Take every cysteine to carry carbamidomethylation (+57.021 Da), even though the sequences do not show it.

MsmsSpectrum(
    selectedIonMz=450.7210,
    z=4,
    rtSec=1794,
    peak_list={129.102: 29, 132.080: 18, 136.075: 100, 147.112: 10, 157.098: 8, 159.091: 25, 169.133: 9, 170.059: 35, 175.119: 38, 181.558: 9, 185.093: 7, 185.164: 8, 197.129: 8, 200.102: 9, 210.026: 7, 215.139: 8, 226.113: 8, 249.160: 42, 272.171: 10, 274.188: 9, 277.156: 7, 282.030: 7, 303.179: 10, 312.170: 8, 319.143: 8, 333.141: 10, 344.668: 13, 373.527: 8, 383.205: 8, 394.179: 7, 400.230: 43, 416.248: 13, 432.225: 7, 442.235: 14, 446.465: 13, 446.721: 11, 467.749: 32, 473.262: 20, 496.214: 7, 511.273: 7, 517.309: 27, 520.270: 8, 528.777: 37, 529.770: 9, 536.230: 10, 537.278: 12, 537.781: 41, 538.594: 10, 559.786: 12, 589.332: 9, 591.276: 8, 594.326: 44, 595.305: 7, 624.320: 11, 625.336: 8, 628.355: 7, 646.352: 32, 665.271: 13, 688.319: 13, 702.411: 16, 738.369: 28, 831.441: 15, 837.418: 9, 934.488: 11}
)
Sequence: WATHGEPSPVNSHPQR
Est. probability: 99%
Modified residues: none
Calculated monoisotopic mass: 1798.8499 Da
Explained intensity: 26%
Backbone bonds with an ion: 9 of 15
Measured neutral mass: 1798.855 Da
Interpreted peaks:
159.09	immonium W
175.12	y1
303.18	y2
312.17	y8^3+
373.53	y10^3+
383.21	y3-NH3
400.23	y3
446.47	prec-NH3^4+
467.75	y8^2+
520.27	y4-NH3
538.59	y15^3+
559.79	y10^2+
624.32	y5
738.37	y6
837.42	y7
934.49	y8

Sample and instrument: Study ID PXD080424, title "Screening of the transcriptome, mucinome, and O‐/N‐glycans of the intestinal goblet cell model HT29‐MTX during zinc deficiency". Species sampled: Homo sapiens. The peptides come from proteins digested with trypsin. MS instrument: Orbitrap Eclipse | fragmentation: HCD.